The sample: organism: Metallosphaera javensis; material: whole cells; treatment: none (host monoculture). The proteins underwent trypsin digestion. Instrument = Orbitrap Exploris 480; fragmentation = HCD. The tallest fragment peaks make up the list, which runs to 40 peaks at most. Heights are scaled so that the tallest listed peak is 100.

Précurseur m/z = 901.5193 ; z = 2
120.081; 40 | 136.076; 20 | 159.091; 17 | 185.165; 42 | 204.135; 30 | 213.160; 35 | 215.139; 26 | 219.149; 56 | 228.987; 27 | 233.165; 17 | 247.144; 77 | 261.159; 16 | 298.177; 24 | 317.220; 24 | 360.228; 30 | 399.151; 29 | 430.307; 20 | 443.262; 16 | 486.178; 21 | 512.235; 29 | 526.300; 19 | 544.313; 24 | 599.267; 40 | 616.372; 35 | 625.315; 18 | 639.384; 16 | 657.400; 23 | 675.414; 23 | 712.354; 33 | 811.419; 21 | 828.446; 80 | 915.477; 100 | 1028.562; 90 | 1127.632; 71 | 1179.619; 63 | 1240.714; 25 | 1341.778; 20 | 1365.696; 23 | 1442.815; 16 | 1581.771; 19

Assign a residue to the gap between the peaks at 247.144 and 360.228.
gap=113.084; residue=leucine or isoleucine (L/I); residue mass=113.084

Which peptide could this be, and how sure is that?
VFLTTLVISPDGEIIGK
Reliability: near certain

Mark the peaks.
915.477 y9
1028.562 y10
828.446 y8
247.144 b2
1127.632 y11
219.149 a2
185.165 LV-CO internal
120.081 imm F
616.372 y6
213.160 LV internal
204.135 y2
360.228 b3
399.151 PDGE internal
512.235 PDGEI internal
215.139 LT internal
1240.714 y12
544.313 b5-H2O
317.220 y3
298.177 ISP internal
675.414 b6
657.400 b6-H2O
811.419 y8-NH3
1341.778 y13
430.307 y4
233.165 FL-CO internal
261.159 FL internal
443.262 b4-H2O
1442.815 y14

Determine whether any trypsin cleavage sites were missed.
No missed sites.

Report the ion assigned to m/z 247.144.
m/z 247.144 corresponds to b2, i.e. the first 2 residues (VF), charge 1+.

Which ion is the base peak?
The peak at m/z 915.477 is assigned to y9, which represents the last 9 residues (SPDGEIIGK), charge 1+.